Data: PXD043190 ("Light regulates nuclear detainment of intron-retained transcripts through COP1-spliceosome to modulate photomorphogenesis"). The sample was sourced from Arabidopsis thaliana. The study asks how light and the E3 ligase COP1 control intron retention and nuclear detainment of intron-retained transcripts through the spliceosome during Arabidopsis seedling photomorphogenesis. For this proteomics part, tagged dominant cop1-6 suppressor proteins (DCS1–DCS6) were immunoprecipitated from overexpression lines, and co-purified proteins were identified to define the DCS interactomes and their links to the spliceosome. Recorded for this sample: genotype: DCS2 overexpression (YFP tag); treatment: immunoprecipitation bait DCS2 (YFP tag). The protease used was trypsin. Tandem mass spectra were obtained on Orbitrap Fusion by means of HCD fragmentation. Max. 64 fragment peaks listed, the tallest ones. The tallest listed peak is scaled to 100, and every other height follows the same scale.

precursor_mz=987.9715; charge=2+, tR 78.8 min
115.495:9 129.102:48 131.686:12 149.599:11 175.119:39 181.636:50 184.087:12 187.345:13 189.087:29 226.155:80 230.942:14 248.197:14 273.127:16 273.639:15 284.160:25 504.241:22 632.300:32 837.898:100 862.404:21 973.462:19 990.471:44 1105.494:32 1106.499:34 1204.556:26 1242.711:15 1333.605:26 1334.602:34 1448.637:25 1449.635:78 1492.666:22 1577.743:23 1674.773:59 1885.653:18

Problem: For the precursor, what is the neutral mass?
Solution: 1973.928 Da, the result of (m/z minus 1.00728) times 2.

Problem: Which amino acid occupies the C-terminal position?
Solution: Arginine (R).

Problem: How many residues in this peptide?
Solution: Number of residues: 17.

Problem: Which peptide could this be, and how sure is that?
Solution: STLPKDEVDQMVQEAER [secure, 99%]

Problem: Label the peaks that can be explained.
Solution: 175.12 is y1 | 189.09 is b2 | 284.16 is b3-H2O | 504.24 is y4 | 632.30 is y5 | 862.40 is y7 | 990.47 is y8 | 1105.49 is y9 | 1106.50 is y9 isotope | 1204.56 is y10 | 1333.61 is y11 | 1334.60 is y11 isotope | 1448.64 is y12